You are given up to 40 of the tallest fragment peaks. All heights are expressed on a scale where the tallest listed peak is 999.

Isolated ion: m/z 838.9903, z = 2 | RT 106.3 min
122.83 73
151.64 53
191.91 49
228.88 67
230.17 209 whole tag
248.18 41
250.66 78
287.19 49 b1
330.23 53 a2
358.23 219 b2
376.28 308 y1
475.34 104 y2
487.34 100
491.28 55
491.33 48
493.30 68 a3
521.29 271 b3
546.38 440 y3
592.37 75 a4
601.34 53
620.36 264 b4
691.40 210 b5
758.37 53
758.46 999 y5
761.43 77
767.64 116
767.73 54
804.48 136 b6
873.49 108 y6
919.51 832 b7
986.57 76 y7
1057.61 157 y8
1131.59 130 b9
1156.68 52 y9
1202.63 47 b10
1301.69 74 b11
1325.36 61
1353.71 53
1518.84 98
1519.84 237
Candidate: (tmt)-GAYVALDPDAVK(tmt) (very high)
Modifications: a TMT 6/10/11-plex tag on the N-terminus and a TMT 6/10/11-plex tag on K12; Monoisotopic mass: 1675.9551 Da; Matched intensity: 78%; Taxon: Lacticaseibacillus rhamnosus; Order not shown by the fragments: P8-D9

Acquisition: Derived from Lacticaseibacillus rhamnosus. The study compares the proteomes of naturally secreted extracellular vesicles (EVs) and artificially generated cell-derived vesicles (CDVs) from a water kefir isolate of Lactobacillus rhamnosus. The vesicle types were also compared in antioxidant and anti-inflammatory cell assays. Six samples were TMT 6-plex labelled and pooled into one LC-MS/MS run. Recorded for this sample: strain: BS-Pro-8 (KCTC 15876BP); material: bacterial vesicles (extracellular vesicles and cell-derived vesicles, pooled); method: TMT 6-plex, nano-LC C18, Orbitrap Exploris 480; tmt channels: extracellular vesicles and cell-derived vesicles. Enzyme: trypsin. Fragmentation mode: HCD.